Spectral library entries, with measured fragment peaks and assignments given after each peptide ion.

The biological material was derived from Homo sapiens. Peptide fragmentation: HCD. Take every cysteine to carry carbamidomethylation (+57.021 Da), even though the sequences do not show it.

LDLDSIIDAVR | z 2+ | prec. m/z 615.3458
```
m/z 110.074 (25);
m/z 114.556 (20);
m/z 120.083 (156);
m/z 129.105 (54);
m/z 130.088 (29);
m/z 136.078 (24);
m/z 160.045 (35);
m/z 173.131 (43);
m/z 175.121 (211) y1;
m/z 183.115 (147);
m/z 201.126 (526) a2;
m/z 229.122 (727) b2;
m/z 233.337 (30);
m/z 259.361 (28);
m/z 296.200 (35);
m/z 298.144 (76) internal LDS-H2O;
m/z 316.154 (167) internal LDS;
m/z 344.149 (62) internal DLD;
m/z 345.231 (297) y3;
m/z 383.235 (35);
m/z 411.232 (50);
m/z 412.237 (53);
m/z 413.173 (65);
m/z 457.235 (138) b4;
m/z 460.258 (298) y4;
m/z 526.262 (71) b5-H2O;
m/z 544.276 (115) b5;
m/z 573.345 (705) y5;
m/z 591.826 (36);
m/z 686.424 (322) y6;
m/z 773.461 (902) y7;
m/z 888.490 (1000) y8;
m/z 1001.578 (430) y9;
m/z 1116.608 (271) y10
```
Probability: 0.99

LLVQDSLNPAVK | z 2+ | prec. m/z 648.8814
```
m/z 101.071 (179) imm. Q;
m/z 102.055 (91);
m/z 110.072 (205);
m/z 117.103 (94);
m/z 120.081 (217);
m/z 129.066 (89);
m/z 129.102 (231) y1-H2O;
m/z 130.086 (151) y1-NH3;
m/z 136.076 (186);
m/z 147.113 (203) y1;
m/z 159.092 (48);
m/z 159.112 (50);
m/z 169.097 (77) internal PA;
m/z 173.129 (209) internal SL-CO;
m/z 175.119 (129);
m/z 185.166 (98) internal LV-CO;
m/z 187.144 (54);
m/z 197.128 (132);
m/z 199.180 (906) a2;
m/z 200.139 (97) internal VQ-CO;
m/z 201.123 (97) internal SL;
m/z 211.107 (84);
m/z 212.103 (63) internal NP;
m/z 213.160 (69) internal LV;
m/z 215.139 (216);
m/z 223.108 (51);
m/z 225.123 (47);
m/z 227.175 (1000) b2;
m/z 228.134 (326) internal VQ;
m/z 240.098 (60);
m/z 243.133 (147);
m/z 244.093 (62) internal QD;
m/z 246.181 (67) y2;
m/z 268.164 (58) internal PAV;
m/z 280.166 (69);
m/z 326.244 (108) b3;
m/z 343.160 (72) internal VQD;
m/z 343.702 (63);
m/z 375.234 (53);
m/z 414.271 (423) y4;
m/z 447.199 (88);
m/z 477.258 (178) y9-H2O++;
m/z 486.262 (100) y9++;
m/z 487.289 (117);
m/z 528.316 (113) y5;
m/z 535.795 (100) y10++;
m/z 546.263 (58);
m/z 601.328 (62);
m/z 641.394 (76) y6;
m/z 650.849 (63);
m/z 660.309 (101);
m/z 694.353 (143);
m/z 728.430 (219) y7;
m/z 734.342 (63);
m/z 764.389 (72);
m/z 773.390 (58);
m/z 843.458 (535) y8;
m/z 851.417 (92);
m/z 856.435 (66);
m/z 951.455 (59);
m/z 954.493 (220) y9-NH3;
m/z 955.484 (134);
m/z 971.515 (324) y9;
m/z 1070.583 (295) y10
```
Probability: 0.99

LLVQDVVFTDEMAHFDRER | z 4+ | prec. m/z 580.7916
```
m/z 166.086 (136);
m/z 171.113 (59);
m/z 175.119 (262) y1;
m/z 183.149 (51);
m/z 187.107 (55) internal DV-CO;
m/z 189.087 (47);
m/z 189.123 (57);
m/z 199.180 (461) a2;
m/z 201.124 (220);
m/z 205.097 (52);
m/z 215.103 (47) internal DV;
m/z 219.150 (62) internal VF-CO;
m/z 227.065 (46);
m/z 227.175 (323) b2;
m/z 228.134 (176) internal VQ;
m/z 244.093 (215) internal QD;
m/z 244.167 (50);
m/z 247.144 (47) internal VF;
m/z 249.123 (46) internal FT;
m/z 288.203 (163);
m/z 310.201 (46);
m/z 326.244 (67) b3;
m/z 336.190 (49);
m/z 343.161 (301) internal VQD;
m/z 360.100 (215);
m/z 362.205 (50);
m/z 378.113 (116);
m/z 403.234 (65);
m/z 427.252 (48);
m/z 430.209 (46) y6++;
m/z 431.139 (203);
m/z 456.241 (61);
m/z 460.263 (169) y3;
m/z 531.247 (278) y8++;
m/z 540.344 (55);
m/z 569.333 (224) b5;
m/z 586.766 (67) y9-H2O++;
m/z 587.266 (71) y9-NH3++;
m/z 595.774 (500) y9++;
m/z 610.810 (99);
m/z 621.299 (140);
m/z 650.380 (50) b6-H2O;
m/z 653.285 (424) y10++;
m/z 659.408 (141);
m/z 659.967 (149);
m/z 668.398 (132) b6;
m/z 675.381 (194);
m/z 695.293 (127) y11-NH3++;
m/z 703.808 (646) y11++;
m/z 759.820 (52);
m/z 768.352 (52);
m/z 768.837 (261) y12-NH3++;
m/z 777.341 (1000) y12++;
m/z 788.450 (147);
m/z 817.872 (174) y13-H2O++;
m/z 826.875 (529) y13++;
m/z 842.390 (56) y6-NH3;
m/z 871.344 (51);
m/z 876.409 (151) y14++;
m/z 933.926 (443) y15++;
m/z 974.542 (66);
m/z 980.425 (44);
m/z 989.438 (57) y16-NH3++;
m/z 1031.535 (60)
```
Probability: 0.99

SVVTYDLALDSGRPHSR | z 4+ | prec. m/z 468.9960
```
m/z 129.102 (34);
m/z 130.086 (59);
m/z 136.076 (92) imm. Y;
m/z 147.113 (26);
m/z 157.097 (20);
m/z 157.133 (14);
m/z 159.113 (122) a2;
m/z 173.129 (30);
m/z 175.106 (36);
m/z 175.121 (29) y1;
m/z 181.097 (16);
m/z 183.078 (10);
m/z 185.128 (13);
m/z 187.108 (48) b2;
m/z 187.144 (33);
m/z 201.123 (33);
m/z 203.103 (30);
m/z 226.155 (13);
m/z 229.118 (13);
m/z 229.154 (26);
m/z 233.165 (12);
m/z 237.123 (39);
m/z 244.165 (31);
m/z 251.150 (14);
m/z 261.159 (16);
m/z 276.083 (11);
m/z 279.098 (14);
m/z 286.176 (13) b3;
m/z 322.249 (18);
m/z 324.100 (11);
m/z 346.176 (18);
m/z 368.704 (102);
m/z 380.147 (24) internal TYD;
m/z 398.711 (136) y7++;
m/z 435.332 (172);
m/z 438.735 (31);
m/z 447.714 (15) y8-NH3++;
m/z 453.343 (1000);
m/z 456.225 (95) y8++;
m/z 457.289 (31);
m/z 465.251 (14);
m/z 465.761 (11);
m/z 466.261 (12);
m/z 493.246 (20);
m/z 496.263 (36) y4;
m/z 512.767 (87) y9++;
m/z 538.300 (17);
m/z 539.779 (10) y10-NH3++;
m/z 548.287 (85) y10++;
m/z 556.355 (19);
m/z 604.828 (59) y11++;
m/z 639.348 (26);
m/z 646.312 (18);
m/z 662.343 (68) y12++;
m/z 665.311 (11) b6;
m/z 692.360 (14) y6-NH3;
m/z 718.395 (11);
m/z 724.428 (28);
m/z 736.401 (124);
m/z 743.871 (57) y13++;
m/z 755.474 (15);
m/z 779.395 (12) y7-NH3;
m/z 794.394 (33) y14++;
m/z 796.408 (11) y7
```
Probability: 0.99